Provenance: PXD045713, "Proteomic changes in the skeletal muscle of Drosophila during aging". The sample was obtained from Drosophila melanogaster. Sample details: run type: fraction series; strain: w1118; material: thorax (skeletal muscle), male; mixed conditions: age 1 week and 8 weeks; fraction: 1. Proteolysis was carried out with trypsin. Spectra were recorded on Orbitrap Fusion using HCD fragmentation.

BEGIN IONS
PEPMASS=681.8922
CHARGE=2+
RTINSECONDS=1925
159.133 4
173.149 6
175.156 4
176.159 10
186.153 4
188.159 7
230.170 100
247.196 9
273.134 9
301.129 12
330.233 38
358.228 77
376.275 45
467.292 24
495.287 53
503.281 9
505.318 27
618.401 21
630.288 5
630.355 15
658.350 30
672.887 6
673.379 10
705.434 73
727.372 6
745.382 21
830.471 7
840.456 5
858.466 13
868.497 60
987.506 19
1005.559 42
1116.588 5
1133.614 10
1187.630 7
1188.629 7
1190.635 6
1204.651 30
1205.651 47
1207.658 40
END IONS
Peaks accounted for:
y1: 376.275
y2: 505.318
y3: 618.401
y4: 705.434
y5: 868.497
y6: 1005.559
y6^2: 503.281
b1: 358.228
b2: 495.287
b3: 658.350
b4: 745.382
b5: 858.466
b6: 987.506
b4-H2O: 727.372
b5-H2O: 840.456
a1: 330.233
a2: 467.292
a3: 630.355
a5: 830.471
precursor-H2O^2: 672.887
precursor-NH3^2: 673.379
int HY-CO: 273.134
int HY: 301.129
whole tag: 230.170
Peptide call: (tmt)-QHYSLEK(tmt) (prob. 99%)
Mods: a TMT 6/10/11-plex tag on the N-terminus and a TMT 6/10/11-plex tag on K7; Calculated monoisotopic mass: 1361.7709 Da; Mass error: -0.8 ppm; Share of listed intensity explained: 78%; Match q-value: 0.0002; Protein match: Stretchin-Mlck, isoform U (Strn-Mlck, A0A0B4KG35); Position in protein: 5979-5985; Precursor neutral mass: 1361.770 Da